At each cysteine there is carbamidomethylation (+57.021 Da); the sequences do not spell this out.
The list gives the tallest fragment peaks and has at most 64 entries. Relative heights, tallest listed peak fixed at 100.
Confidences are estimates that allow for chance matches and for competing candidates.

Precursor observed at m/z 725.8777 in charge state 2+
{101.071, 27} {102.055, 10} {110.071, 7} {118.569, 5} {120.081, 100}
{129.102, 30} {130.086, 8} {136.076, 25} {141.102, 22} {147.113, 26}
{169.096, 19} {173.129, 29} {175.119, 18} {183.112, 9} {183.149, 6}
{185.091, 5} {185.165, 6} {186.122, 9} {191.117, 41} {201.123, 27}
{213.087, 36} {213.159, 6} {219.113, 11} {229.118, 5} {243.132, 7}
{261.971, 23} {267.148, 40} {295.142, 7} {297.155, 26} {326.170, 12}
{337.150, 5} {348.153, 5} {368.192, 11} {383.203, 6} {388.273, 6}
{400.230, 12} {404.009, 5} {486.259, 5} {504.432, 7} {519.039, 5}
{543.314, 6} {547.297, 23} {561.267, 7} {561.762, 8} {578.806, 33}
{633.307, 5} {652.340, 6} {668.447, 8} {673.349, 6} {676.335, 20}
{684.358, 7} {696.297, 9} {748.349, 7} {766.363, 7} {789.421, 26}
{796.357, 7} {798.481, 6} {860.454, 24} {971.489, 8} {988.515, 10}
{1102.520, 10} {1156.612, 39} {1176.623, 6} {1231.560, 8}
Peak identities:
101.071 → immonium Q
102.055 → immonium E
120.081 → immonium F
175.119 → y(1)+
267.148 → a(2)+
295.142 → b(2)+
297.155 → int. PAQ
368.192 → int. PAQA
383.203 → y(3)-NH3+
400.230 → y(3)+
547.297 → y(4)+
578.806 → y(10)++
652.340 → y(11)++
676.335 → y(5)+
789.421 → y(6)+
860.454 → y(7)+
971.489 → y(8)-NH3+
988.515 → y(8)+
1156.612 → y(10)+
Top candidate: FFPAQALEFPQR
Reliability: confident
Could also be: -
Calculated monoisotopic mass: 1449.7405 Da
Mass error: +0.2 ppm
Explained intensity: 46%
Cleavages seen: 9 of 11
Protein: Methyltransferase type 11 domain-containing protein (TRIADDRAFT_57054, B3S0H9)
Protein positions: 73-84
Neutral mass: 1449.741 Da
Stretches of unproven order: P3-A4, P10-Q11

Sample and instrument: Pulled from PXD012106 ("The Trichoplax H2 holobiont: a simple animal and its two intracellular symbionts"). Species: Trichoplax sp. H2. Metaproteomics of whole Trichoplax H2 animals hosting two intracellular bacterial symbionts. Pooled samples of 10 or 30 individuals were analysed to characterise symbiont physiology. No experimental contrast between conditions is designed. Conditions of this sample: material: whole animals. Protease: trypsin. Mass spectrometer: Q Exactive. Fragmentation method: HCD.